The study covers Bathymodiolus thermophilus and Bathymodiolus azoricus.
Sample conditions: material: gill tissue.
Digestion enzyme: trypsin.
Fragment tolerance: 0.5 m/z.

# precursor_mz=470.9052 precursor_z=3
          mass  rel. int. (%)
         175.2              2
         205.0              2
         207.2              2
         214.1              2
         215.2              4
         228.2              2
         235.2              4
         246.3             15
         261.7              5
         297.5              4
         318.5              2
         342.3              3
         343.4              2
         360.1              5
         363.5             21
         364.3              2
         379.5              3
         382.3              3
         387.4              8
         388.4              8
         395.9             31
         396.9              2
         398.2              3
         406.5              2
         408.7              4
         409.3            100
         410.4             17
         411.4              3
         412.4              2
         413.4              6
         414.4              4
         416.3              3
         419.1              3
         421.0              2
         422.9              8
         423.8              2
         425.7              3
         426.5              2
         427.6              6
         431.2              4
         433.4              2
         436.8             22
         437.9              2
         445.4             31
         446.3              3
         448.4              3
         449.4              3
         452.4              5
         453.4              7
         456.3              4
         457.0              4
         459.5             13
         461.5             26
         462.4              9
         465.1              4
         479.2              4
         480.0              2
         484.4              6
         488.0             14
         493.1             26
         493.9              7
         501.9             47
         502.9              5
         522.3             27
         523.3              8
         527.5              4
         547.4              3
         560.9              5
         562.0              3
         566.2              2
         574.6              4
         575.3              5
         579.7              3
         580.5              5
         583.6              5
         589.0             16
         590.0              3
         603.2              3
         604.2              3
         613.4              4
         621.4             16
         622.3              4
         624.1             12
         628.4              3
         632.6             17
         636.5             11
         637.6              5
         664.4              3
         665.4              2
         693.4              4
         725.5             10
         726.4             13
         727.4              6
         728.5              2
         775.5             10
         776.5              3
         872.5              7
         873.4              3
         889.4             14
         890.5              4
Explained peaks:
y1 +R	175.2
y2 +A	246.3
y3 +Y	409.3
y4 +I	522.3
y5 +N	636.5
y6 +G	693.4
y7++ +P	395.9
y10++ +KEE	589.0
y11++ +S	632.6
b2 +FS	235.2
b5 +KEE	621.4
b7 +PG	775.5
b7++	388.4
b8 +N	889.4
b8++	445.4
b9++ +I	501.9
y2-H2O	228.2
b9-H2O++	493.1
y3 13C	410.4
y4 13C	523.3
b5 13C	622.3
y5 13C	637.6
b7 13C	776.5
b8 13C	890.5
Candidate sequences:
1. FSKEEPGNIYAR, 0.99
Molecular formula: C63H95N17O20
Precursor mass error: -0.1 ppm
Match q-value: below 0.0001
Observed mass: 1409.694 Da
Order not shown by the fragments: K3-E5